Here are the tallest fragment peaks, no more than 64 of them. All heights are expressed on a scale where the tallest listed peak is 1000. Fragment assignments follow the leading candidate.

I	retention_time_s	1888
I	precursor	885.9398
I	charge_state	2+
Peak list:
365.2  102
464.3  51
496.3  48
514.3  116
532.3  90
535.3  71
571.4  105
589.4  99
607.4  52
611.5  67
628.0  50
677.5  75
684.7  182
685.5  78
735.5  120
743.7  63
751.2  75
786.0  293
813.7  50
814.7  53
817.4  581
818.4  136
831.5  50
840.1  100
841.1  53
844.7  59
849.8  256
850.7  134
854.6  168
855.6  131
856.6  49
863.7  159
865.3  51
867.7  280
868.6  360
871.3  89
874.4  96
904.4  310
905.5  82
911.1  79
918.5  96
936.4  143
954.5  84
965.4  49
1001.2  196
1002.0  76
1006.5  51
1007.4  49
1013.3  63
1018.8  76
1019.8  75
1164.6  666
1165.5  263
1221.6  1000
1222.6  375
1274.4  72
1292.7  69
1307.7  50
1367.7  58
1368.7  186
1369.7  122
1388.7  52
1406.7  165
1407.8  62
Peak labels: y3 (365.2), y4 (464.3), y5 (535.3), y8 (817.4), y9 (904.4), y11 (1164.6), y12 (1221.6), y12^2 (611.5), y13 (1368.7), y14^2 (735.5), y15^2 (786.0), b6 (607.4), b9 (954.5), b13 (1307.7), b14 (1406.7), b5-18 (532.3), b6-18 (589.4), b9-18 (936.4), b14-18 (1388.7), y8 M+1 (818.4), y9 M+1 (905.5), y11 M+1 (1165.5), y12 M+1 (1222.6), y13 M+1 (1369.7), b14 M+1 (1407.8)
Best candidate: SITTFGPYSPGQAVSMK
Confidence in the match: 0.99
Runners-up: -
Elemental formula: C79H123N19O25S; Precursor error: -0.4 ppm; Backbone bonds with an ion: 10 of 16; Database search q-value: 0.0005; Protein match: Putative isocitrate lyase subunit A (aceAa, O07718); Location: 80-96; Organism: Mycobacterium tuberculosis; Measured neutral mass: 1769.865 Da

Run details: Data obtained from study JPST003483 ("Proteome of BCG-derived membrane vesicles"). The sample under study is from Mycobacterium tuberculosis variant bovis BCG. Experimental condition: strain: BCG; material: membrane vesicles; extract: SDS-PAGE in-gel tryptic digest. The digestion used trypsin. Instrument for these spectra: LTQ Orbitrap Velos Pro. Fragment tolerance: 0.5 m/z.